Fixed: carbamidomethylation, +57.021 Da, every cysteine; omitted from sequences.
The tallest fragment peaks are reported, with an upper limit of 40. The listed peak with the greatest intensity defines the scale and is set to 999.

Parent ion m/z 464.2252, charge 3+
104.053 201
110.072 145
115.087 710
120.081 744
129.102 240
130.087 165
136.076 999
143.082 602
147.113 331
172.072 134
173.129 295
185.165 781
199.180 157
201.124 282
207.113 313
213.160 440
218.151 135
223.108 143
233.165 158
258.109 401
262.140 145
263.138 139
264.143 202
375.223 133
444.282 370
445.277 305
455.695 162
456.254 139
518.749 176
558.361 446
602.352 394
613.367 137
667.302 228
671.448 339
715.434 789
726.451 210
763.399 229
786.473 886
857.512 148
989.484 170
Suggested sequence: MGNVPFANEFHK (60%)
Fragment matches: 104.05 (M immonium), 110.07 (H immonium), 120.08 (F immonium), 129.10 (y1-H2O), 130.09 (y1-NH3), 147.11 (y1), 989.48 (y8)

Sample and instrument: Proteins were subjected to digestion with trypsin. The data were collected using HCD fragmentation.